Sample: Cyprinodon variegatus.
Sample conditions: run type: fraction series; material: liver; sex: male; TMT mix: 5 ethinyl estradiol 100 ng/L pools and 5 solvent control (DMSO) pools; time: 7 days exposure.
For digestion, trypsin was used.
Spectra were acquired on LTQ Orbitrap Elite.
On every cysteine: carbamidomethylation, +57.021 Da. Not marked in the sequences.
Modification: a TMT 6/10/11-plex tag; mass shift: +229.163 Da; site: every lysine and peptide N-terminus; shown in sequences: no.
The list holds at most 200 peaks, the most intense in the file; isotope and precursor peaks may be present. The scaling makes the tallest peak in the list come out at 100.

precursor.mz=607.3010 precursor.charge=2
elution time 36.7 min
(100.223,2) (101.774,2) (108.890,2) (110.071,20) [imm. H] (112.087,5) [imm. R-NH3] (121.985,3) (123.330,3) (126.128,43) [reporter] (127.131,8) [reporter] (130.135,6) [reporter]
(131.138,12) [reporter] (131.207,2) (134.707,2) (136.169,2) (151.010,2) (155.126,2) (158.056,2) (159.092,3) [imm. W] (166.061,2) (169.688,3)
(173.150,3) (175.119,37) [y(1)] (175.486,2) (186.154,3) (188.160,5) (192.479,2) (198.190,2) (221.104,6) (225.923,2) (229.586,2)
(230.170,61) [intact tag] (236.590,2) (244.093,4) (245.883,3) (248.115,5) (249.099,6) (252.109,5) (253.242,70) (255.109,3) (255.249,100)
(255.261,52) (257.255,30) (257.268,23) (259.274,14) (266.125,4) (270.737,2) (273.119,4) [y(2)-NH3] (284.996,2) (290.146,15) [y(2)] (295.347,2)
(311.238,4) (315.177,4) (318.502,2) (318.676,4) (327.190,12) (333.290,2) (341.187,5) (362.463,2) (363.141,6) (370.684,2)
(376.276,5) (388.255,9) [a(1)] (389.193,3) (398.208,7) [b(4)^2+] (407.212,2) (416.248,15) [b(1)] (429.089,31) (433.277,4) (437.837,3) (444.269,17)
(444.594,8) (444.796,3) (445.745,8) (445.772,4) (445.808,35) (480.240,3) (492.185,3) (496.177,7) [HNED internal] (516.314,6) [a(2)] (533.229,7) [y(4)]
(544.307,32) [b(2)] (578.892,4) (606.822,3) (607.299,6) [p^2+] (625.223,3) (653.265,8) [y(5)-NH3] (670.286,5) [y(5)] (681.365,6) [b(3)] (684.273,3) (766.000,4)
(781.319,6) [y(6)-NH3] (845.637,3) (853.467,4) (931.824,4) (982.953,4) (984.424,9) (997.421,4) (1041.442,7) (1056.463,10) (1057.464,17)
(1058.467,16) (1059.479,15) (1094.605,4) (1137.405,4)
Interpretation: WQHNEDR
How sure: near certain, 98%
Mods: only the fixed ones
Calculated mass: 1212.5839 Da
Mass error: +2.9 ppm
Share of listed intensity explained: 33%
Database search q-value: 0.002
From protein: Transaldolase (A0A3Q2DC91)
Organism: Cyprinodon variegatus
Neutral mass: 1212.587 Da